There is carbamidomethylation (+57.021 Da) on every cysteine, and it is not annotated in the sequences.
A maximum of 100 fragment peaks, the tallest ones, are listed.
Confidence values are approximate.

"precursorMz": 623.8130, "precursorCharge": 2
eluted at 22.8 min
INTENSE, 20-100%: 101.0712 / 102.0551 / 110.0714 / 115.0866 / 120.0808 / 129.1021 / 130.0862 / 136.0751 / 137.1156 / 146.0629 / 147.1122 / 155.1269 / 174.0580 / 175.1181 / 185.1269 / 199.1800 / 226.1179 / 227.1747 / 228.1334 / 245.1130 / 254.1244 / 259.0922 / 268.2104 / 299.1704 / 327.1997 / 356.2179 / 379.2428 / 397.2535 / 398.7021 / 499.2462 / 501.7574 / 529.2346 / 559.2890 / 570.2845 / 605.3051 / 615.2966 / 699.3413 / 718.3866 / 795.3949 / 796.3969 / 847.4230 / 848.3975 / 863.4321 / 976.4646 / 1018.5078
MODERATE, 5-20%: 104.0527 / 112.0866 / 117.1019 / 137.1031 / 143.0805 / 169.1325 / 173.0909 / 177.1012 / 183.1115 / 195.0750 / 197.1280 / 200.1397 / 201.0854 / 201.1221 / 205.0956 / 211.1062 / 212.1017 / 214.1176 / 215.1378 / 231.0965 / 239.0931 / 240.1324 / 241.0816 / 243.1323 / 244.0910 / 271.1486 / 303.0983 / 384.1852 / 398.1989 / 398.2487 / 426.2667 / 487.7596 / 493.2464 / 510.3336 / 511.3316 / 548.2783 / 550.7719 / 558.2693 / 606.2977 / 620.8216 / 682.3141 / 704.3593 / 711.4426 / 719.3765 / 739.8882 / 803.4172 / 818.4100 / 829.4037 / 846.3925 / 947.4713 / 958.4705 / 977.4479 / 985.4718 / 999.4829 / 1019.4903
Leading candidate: NREELGFRPE (confidence 99%)
Modified residues: none | Error: +1.0 ppm | Intensity explained: 25% | Bonds covered: 6 of 9 | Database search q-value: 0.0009 | Protein's organism: Homo sapiens | Precursor neutral mass: 1245.611 Da | Cleavage: one end was not made by the enzyme
Peak annotations: 245.1130 y2+ +PE; 548.2783 y4+ +FR; 605.3051 y5+ +G; 718.3866 y6+ +L; 847.4230 y7+ +E; 976.4646 y8+ +E; 271.1486 b2+ +NR; 529.2346 b4+ +EE; 699.3413 b6+ +LG; 501.7574 b8++ +FR; 384.1852 y3-NH3+; 958.4705 y8-H2O+; 558.2693 y9-NH3++; 254.1244 b2-NH3+; 682.3141 b6-NH3+; 985.4718 b8-NH3+; 493.2464 b8-NH3++; 615.2966 parent-NH3++; 102.0551 immonium E; 112.0866 immonium R-NH3; 120.0808 immonium F

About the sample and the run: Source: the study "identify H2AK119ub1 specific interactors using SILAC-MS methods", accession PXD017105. The sample was sourced from Homo sapiens. Recorded for this sample: strain: HEK293T; material: nuclear extract pull-down; extract: mononucleosome pull-down, in-gel digest; bait: H2AK119ub1 mononucleosome and unmodified H2A mononucleosome mixed. Protease: trypsin. Peptides were fragmented with HCD and the spectra were recorded on Q Exactive.